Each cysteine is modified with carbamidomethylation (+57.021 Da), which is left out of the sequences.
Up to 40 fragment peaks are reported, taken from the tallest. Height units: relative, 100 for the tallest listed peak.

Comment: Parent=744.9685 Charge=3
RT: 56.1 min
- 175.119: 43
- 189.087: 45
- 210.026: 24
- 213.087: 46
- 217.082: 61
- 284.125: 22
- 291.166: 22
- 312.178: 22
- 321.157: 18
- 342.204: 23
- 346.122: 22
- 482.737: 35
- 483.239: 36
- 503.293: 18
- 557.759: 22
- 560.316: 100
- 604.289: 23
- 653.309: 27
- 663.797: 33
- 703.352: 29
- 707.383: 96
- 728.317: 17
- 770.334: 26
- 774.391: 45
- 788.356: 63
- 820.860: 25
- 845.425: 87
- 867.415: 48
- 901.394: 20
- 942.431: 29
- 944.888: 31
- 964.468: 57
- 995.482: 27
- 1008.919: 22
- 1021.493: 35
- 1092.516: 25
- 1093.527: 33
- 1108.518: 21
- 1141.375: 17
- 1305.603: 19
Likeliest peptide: SEESCNAEPDAGPCFGTVQR, carrying a sodium ion in place of a proton (+21.982 Da) at an undetermined site
Estimated probability: 90%
Precursor neutral mass: 2231.884 Da
Ions assigned:
- 175.119: y1
- 503.293: y4
- 560.316: y5
- 707.383: y6
- 867.415: y7
- 964.468: y8
- 482.737: y8²⁺
- 1021.493: y9
- 1092.516: y10
- 728.317: y13²⁺
- 820.860: y15²⁺
- 1008.919: y18²⁺
- 217.082: b2
- 346.122: b3
- 1141.375: b10
- 189.087: a2
- 213.087: PD internal
- 284.125: PDA internal
- 483.239: y8²⁺ M+1
- 1093.527: y10 M+1

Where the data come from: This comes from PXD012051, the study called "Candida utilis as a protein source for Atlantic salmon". The specimen is from Salmo salar. Experimental condition: material: blood plasma. Cleavage enzyme: trypsin. The data come from Q Exactive.